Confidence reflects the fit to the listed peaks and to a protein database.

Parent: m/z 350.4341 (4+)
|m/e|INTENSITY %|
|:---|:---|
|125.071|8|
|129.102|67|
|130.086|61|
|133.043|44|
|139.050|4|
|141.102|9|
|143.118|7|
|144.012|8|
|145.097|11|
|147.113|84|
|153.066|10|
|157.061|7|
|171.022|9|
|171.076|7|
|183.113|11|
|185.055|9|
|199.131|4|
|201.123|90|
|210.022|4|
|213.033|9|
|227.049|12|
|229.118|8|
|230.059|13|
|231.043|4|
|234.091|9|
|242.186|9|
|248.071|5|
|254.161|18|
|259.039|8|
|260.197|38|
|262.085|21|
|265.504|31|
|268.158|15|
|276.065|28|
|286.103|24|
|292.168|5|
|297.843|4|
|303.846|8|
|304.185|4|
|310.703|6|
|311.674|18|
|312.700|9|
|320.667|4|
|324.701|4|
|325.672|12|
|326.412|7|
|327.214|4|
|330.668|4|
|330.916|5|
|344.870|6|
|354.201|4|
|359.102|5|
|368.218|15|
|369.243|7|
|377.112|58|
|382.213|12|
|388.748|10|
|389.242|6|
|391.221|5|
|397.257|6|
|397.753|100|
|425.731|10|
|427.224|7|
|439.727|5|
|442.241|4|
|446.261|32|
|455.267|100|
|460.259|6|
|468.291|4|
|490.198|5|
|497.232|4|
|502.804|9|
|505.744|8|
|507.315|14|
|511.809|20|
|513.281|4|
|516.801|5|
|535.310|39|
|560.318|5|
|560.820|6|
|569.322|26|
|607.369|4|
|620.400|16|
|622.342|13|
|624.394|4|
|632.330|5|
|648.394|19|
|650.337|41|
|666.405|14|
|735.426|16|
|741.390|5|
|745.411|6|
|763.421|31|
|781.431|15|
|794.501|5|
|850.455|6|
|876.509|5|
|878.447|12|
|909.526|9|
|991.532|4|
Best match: TC(cam)DLDGLRAHLK, near certain
Modified residues: carbamidomethylation on C2; Error: -0.9 ppm; Bonds covered: 10 of 11; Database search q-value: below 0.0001; From protein: [histone H3]-trimethyl-L-lysine(4) demethylase (LOC113495873, A0A7E5VQQ5); Species: Trichoplusia ni; Neutral mass: 1397.707 Da; Order not shown by the fragments: T1-C2
Identified fragments:
129.102	y1-18
130.086	y1-17
133.043	imm C(cam)
147.113	y1
199.131	y3^2
201.123	int DL-28
229.118	int DL
234.091	a2
242.186	y2-18
248.071	int C(cam)D-28
260.197	y2
262.085	b2
265.504	y7^3
276.065	int C(cam)D
303.846	y8^3
304.185	y5-17^2
312.700	y5^2
327.214	int GLR
359.102	b3-18
369.243	y6^2
377.112	b3
389.242	y7-17^2
397.257	y3
397.753	y7^2
442.241	int DGLR
446.261	y8-18^2
455.267	y8^2
468.291	y4
490.198	b4
502.804	y9-18^2
511.809	y9^2
560.318	y10-18^2
560.820	y10-18^2 M+1
569.322	y10^2
607.369	y5-17
624.394	y5
794.501	y7
909.526	y8

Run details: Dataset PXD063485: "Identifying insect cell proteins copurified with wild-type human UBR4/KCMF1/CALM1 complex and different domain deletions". Biological source: Trichoplusia ni. The protease used was trypsin. The mass spectrometer used was Orbitrap Exploris 480, with HCD as the fragmentation method.